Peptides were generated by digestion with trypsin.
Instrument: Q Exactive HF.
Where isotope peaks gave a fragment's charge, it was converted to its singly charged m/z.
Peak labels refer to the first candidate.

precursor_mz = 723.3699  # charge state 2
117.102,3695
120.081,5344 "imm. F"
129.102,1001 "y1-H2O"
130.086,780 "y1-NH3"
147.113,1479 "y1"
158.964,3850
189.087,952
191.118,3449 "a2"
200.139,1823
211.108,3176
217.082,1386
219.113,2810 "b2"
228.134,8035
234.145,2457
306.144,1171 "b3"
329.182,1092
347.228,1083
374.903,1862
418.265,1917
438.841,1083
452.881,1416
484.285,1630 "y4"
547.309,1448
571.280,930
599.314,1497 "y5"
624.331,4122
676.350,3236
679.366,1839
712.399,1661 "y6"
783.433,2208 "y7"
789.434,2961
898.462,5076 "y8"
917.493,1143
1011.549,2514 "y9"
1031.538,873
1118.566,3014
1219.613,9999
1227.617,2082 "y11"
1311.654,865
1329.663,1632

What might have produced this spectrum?
#1 FASELDALDSHIK (99%)

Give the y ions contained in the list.
y1, y4, y5, y6, y7, y8, y9 and y11.

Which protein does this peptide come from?
Putative Zinc uptake transporter, substrate-binding protein (NVIE_021010, A0A060HTA0), residues 187 to 199.